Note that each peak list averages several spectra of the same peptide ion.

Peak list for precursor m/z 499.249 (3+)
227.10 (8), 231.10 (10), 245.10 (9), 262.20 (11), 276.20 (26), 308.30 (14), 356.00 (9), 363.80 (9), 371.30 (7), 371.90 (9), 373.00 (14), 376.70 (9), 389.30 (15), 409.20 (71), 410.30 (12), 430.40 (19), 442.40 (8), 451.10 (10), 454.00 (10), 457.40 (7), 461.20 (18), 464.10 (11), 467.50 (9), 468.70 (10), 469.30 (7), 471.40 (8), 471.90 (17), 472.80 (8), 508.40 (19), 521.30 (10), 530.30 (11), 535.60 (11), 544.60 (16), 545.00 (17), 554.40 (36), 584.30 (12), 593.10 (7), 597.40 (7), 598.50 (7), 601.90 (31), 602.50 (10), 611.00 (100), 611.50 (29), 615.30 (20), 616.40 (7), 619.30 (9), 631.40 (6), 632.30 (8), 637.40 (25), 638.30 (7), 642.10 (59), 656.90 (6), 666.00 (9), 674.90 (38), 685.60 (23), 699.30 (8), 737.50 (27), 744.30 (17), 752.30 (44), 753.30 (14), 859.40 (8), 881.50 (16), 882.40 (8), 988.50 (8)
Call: FKLPEEDEVFDK, near certain
Formula: C69H102N14O23
Share of listed intensity explained: 60%
Bond coverage: 9 of 11
Species: Schizosaccharomyces pombe
Marked peaks:
611.00,y10(2+)
409.20,y3
752.30,y6
674.90,y11(2+)
554.40,y9(2+)
601.90,y10-H2O(2+)
276.20,b2
637.40,y5
615.30,b5
430.40,b7(2+)
508.40,y4
744.30,b6
881.50,y7
544.60,b9(2+)
389.30,b3
753.30,y6 M+1
373.00,b6(2+)
308.30,b5(2+)
410.30,y3 M+1
262.20,y2
376.70,y6(2+)
245.10,y2-NH3
619.30,y5-H2O
859.40,b7
882.40,y7 M+1
988.50,b8
616.40,b5 M+1
371.30,b3-H2O
597.40,b5-H2O
469.30,b4-NH3
638.30,y5 M+1

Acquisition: The sample comes from Schizosaccharomyces pombe. Peptides were fragmented with CID. Low-resolution MS/MS; allow 0.5 m/z on fragment masses.